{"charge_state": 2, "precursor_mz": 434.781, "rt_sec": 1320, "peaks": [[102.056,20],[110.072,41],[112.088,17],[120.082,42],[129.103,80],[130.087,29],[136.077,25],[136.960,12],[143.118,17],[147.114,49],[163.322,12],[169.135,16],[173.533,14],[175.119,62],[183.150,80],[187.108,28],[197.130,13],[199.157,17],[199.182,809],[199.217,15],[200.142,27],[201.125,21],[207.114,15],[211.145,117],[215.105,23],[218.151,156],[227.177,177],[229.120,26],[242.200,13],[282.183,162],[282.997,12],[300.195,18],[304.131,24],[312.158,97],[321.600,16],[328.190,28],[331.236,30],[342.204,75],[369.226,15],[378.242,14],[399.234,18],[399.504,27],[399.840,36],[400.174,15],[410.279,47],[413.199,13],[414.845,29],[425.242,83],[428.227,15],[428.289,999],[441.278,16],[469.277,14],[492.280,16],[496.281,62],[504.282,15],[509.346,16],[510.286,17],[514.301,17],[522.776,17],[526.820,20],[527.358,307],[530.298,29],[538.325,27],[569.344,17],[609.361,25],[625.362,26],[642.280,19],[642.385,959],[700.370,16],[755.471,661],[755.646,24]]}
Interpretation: ILDVPLAK (prob. 99%)
Mods: none; Explained intensity: 85%; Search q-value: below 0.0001; Organism: Acididesulfobacillus acetoxydans; Observed mass: 867.547 Da; Order taken from the database: none
Peak identities:
| m/z | ion |
|---|---|
| 129.103 | y1-H2O |
| 130.087 | y1-NH3 |
| 147.114 | y1 |
| 169.135 | internal-VP-CO |
| 183.150 | internal-PL-CO |
| 187.108 | internal-DV-CO |
| 197.130 | internal-VP |
| 199.182 | a2 |
| 200.142 | y2-H2O |
| 201.125 | y2-NH3 |
| 211.145 | internal-PL |
| 215.105 | internal-DV |
| 218.151 | y2 |
| 227.177 | b2 |
| 229.120 | internal-LD |
| 282.183 | internal-PLA |
| 312.158 | internal-DVP |
| 328.190 | internal-LDV |
| 331.236 | y3 |
| 342.204 | b3 |
| 378.242 | y7^2 |
| 410.279 | y4-H2O |
| 425.242 | internal-LDVP |
| 428.289 | y4 |
| 441.278 | b4 |
| 527.358 | y5 |
| 538.325 | b5 |
| 625.362 | y6-NH3 |
| 642.385 | y6 |
| 755.471 | y7 |

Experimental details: Material from Acididesulfobacillus acetoxydans was analysed. Sample conditions: strain: DSM 29876; material: cells; medium: anoxic basal medium with glycerol and yeast extract; time: mid-exponential phase; treatment: nitrate as electron acceptor (20 mM nitrate). The digestion used trypsin. Spectra were recorded on Orbitrap Exploris 480 using HCD fragmentation.